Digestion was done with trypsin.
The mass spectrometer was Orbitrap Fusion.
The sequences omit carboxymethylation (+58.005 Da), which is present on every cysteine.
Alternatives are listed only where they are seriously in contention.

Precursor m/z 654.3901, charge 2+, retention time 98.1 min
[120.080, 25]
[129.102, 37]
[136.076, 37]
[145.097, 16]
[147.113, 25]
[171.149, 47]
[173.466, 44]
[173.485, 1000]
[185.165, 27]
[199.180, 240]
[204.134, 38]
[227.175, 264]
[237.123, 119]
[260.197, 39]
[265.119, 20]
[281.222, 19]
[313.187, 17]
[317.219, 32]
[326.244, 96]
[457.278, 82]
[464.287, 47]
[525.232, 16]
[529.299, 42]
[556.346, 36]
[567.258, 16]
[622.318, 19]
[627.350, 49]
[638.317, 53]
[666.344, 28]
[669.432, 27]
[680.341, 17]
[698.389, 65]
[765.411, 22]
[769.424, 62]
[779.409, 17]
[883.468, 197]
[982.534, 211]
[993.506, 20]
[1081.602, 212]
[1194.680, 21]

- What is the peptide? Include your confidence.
  ILVVNAAYFIGK
Certainty: high
Could also be: none close

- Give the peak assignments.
    120.08 imm. F
  129.10 y1-H2O
  136.08 imm. Y
  147.11 y1
  199.18 a2
  204.13 y2
  227.18 b2
  313.19 int VVN
  317.22 y3
  326.24 b3
  464.29 y4
  627.35 y5
  698.39 y6
  769.42 y7
  883.47 y8
  982.53 y9
  1081.60 y10
  1194.68 y11